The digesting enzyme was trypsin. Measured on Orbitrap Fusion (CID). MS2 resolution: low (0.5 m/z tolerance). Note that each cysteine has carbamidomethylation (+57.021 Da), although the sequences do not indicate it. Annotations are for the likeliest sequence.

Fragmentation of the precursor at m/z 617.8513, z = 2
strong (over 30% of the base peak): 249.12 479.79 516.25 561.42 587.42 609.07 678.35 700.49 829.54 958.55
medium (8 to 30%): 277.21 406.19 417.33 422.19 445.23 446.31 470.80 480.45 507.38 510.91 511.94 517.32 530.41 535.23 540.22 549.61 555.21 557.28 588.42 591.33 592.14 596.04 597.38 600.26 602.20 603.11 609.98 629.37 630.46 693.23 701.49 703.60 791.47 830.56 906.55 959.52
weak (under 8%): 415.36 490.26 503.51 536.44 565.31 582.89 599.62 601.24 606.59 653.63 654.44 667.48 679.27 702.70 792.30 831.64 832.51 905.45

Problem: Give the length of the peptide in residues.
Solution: 10 residues long.

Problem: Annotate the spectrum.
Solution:
mz,ion
249.12,a2
277.21,b2
406.19,b3
415.36,y7^2+
417.33,y3
479.79,y8^2+
507.38,a4
530.41,y4
535.23,b4
561.42,y9^2+
587.42,y5
588.42,y5 M+1
609.07,precursor-H2O^2+
700.49,y6
701.49,y6 M+1
829.54,y7
830.56,y7 M+1
958.55,y8
959.52,y8 M+1

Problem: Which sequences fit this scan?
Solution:
1. LYEELGLNKR [99%]